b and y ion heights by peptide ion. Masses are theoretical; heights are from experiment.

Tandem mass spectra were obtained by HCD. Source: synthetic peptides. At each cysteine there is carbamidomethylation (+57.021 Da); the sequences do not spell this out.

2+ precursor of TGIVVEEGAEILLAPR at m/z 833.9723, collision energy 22
175.119 2 y1
272.172 74 y2
343.209 100 y3
371.229 44 b4
456.293 33 y4
470.297 35 b5
569.377 31 y5
599.340 22 b6
648.862 2 y12++
682.461 17 y6
728.383 24 b7
785.404 7 b8
811.504 20 y7
856.441 11 b9
882.541 17 y8
939.562 54 y9
985.484 17 b10
1068.605 35 y10
1098.568 22 b11
1197.647 61 y11
1211.652 28 b12
1296.716 46 y12
1324.736 33 b13
1395.773 26 b14

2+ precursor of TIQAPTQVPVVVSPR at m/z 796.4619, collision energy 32
175.119 3 y1
215.139 20 b2
272.172 5 y2
343.198 47 b3
359.204 16 y3
377.235 2 y7++
414.235 16 b4
458.272 6 y4
557.341 5 y5
589.848 14 y11++
625.367 6 y12++
656.409 1 y6
740.394 1 b7
753.462 85 y7
839.462 3 b8
852.530 15 y8
980.589 8 y9
1081.636 7 y10
1178.689 100 y11
1249.726 24 y12
1377.785 5 y13

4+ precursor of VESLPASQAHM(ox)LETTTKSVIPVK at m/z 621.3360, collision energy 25
147.113 2 y1
229.118 30 b2
316.150 9 b3
343.234 3 y3
429.234 3 b4
537.332 1 y10++
629.340 2 y17+++
642.419 1 y6
653.019 1 y18+++
685.370 100 y19+++
723.065 6 y20+++
752.075 53 y21+++
795.089 9 y22+++
800.442 1 y14++
943.506 2 y17++
979.025 1 y18++
1027.551 8 y19++

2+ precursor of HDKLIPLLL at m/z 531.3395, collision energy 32
132.102 16 y1
245.186 49 y2
253.093 14 b2
304.182 3 b5++
352.708 41 b6++
358.270 2 y3
381.188 8 b3
409.250 100 b7++
455.323 20 y4
465.792 41 b8++
494.272 23 b4
607.356 79 b5
704.409 16 b6
809.586 1 y7
817.493 56 b7
924.613 2 y8
930.577 11 b8

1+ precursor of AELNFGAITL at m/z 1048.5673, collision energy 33
132.102 1 y1
201.087 100 b2
233.150 33 y2
314.171 67 b3
346.234 6 y3
428.214 54 b4
575.282 63 b5
621.361 4 y6
632.304 28 b6
703.341 59 b7
816.425 9 b8
917.473 4 b9

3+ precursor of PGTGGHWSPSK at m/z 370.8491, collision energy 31
147.113 55 y1
155.081 25 b2
234.145 48 y2
254.119 11 b6++
256.129 5 b3
313.151 3 b4
331.198 100 y3
347.159 11 b7++
370.172 11 b5
371.188 18 y6++
390.675 17 b8++
399.698 8 y7++
418.230 62 y4
428.209 18 y8++
439.201 5 b9++
478.733 16 y9++
507.231 60 b6
604.309 30 y5
693.310 2 b7
741.368 8 y6
780.342 11 b8
798.389 3 y7
855.411 17 y8

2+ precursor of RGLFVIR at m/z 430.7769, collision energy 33
175.119 100 y1
288.203 6 y2
474.282 26 b4
534.340 13 y4
573.351 42 b5
686.435 16 b6
704.445 37 y6